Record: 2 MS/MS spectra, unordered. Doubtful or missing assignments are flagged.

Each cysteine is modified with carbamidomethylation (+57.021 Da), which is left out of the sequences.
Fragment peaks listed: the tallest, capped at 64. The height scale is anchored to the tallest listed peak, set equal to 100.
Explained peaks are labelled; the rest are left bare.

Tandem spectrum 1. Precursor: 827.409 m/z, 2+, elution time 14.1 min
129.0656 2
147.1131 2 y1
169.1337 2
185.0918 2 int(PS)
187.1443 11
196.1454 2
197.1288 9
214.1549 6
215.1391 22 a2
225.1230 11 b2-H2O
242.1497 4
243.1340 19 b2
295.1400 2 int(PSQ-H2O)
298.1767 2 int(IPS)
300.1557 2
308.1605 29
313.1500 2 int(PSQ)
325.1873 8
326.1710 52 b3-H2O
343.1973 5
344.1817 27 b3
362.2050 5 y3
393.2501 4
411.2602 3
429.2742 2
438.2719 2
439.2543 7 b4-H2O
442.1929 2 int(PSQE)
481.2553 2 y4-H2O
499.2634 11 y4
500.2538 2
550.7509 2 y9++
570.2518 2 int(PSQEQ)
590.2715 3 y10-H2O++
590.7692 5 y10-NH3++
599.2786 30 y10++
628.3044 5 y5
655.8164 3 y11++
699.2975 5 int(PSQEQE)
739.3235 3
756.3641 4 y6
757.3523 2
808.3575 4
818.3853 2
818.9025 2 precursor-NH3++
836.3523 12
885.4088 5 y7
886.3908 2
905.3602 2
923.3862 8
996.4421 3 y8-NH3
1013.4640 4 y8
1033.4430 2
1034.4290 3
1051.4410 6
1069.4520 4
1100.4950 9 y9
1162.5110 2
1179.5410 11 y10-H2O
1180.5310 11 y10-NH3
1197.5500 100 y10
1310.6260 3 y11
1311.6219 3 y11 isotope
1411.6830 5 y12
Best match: Q[Deamidated]ITIPSQEQEHSQK
Reliability: 0.75
Also possible: QITIPSQEQEHSQK as its M+1 isotope (0.20)
The 1 Da shift has two readings: isotope or deamidation.

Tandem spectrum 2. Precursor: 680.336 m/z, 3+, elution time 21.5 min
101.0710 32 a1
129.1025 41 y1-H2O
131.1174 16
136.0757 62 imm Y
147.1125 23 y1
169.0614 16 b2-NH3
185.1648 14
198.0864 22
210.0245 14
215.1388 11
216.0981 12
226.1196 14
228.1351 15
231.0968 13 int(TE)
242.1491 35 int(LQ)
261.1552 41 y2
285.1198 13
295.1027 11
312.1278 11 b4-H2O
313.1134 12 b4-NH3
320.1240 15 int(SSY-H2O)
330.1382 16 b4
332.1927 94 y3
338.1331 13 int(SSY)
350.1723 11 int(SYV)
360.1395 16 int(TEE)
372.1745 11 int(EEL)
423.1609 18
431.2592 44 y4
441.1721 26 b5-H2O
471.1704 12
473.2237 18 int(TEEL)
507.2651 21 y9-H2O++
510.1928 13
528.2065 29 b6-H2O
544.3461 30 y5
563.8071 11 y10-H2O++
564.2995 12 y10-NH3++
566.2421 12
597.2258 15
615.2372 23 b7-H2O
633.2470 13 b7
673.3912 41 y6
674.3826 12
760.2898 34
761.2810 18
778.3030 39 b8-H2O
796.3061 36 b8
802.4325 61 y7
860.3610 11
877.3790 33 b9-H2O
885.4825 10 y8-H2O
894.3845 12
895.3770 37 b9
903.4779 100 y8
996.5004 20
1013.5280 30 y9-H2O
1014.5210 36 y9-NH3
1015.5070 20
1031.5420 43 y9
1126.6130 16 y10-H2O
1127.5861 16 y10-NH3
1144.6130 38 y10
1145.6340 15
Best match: QGGSQ[Deamidated]SSYVLQTEELVANK
Reliability: 0.50
Also possible: Q[Deamidated]GGSQSSYVLQTEELVANK (0.40)
The fragments leave the site open.

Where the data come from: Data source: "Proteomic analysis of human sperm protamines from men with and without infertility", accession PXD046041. Sample origin: Homo sapiens. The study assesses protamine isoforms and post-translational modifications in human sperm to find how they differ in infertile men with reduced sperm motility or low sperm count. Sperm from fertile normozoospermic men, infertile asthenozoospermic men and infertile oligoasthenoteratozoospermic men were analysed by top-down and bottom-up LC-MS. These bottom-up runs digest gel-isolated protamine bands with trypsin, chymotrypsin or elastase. The enzyme used for digestion was trypsin. Analysis was carried out on Orbitrap Fusion Lumos.